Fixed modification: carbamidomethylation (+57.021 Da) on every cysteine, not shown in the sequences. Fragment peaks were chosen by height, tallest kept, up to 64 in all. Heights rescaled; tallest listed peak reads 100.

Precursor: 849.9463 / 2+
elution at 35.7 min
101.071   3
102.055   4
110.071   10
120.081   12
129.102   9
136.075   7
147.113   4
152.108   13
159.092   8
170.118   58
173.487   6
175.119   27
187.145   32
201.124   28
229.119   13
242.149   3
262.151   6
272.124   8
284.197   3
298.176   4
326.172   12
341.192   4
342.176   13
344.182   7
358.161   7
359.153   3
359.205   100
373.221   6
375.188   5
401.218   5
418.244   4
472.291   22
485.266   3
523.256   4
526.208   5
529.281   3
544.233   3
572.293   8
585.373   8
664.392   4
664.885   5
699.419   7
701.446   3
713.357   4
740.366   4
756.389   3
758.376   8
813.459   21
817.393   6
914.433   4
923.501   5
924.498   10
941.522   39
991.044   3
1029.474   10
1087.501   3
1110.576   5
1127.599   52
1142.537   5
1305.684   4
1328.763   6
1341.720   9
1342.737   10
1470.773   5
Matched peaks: 175.12 = y1+ +R; 262.15 = y2+ +S; 359.21 = y3+ +P; 472.29 = y4+ +L; 585.37 = y5+ +L; 699.42 = y6+ +N; 813.46 = y7+ +N; 941.52 = y8+ +Q; 1127.60 = y9+ +W; 1341.72 = y10+ +K(hib); 1470.77 = y11+ +E; 229.12 = b2+ +DL; 358.16 = b3+ +E; 572.29 = b4+ +K(hib); 758.38 = b5+ +W; 341.19 = y3-H2O+; 342.18 = y3-NH3+; 923.50 = y8-H2O+; 924.50 = y8-NH3+; 1110.58 = y9-NH3+; 740.37 = b5-H2O+; 201.12 = a2+; 298.18 = int. LPS; 326.17 = int. EK(hib)-H2O; 344.18 = int. EK(hib); 373.22 = int. K(hib)W-CO; 401.22 = int. K(hib)W; 529.28 = int. K(hib)WQ; 101.07 = imm. Q; 102.06 = imm. E; 159.09 = imm. W
Hits:
#1 DLEK(hib)WQNNLLPSR: very likely
Modified residues: hydroxyisobutyrylation on K4 | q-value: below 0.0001 | From protein: Small ribosomal subunit protein uS8 (Rps15a, P62245) | Protein positions: 85-97 | Species: Mus musculus | Neutral mass: 1697.878 Da | Stretches of unproven order: D1-L2

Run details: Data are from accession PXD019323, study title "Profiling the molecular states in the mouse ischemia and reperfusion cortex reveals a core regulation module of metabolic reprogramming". Material from Mus musculus was analysed. Enzyme used for proteolysis: trypsin. The peptide ions were fragmented by HCD; the mass spectrometer was Q Exactive Plus.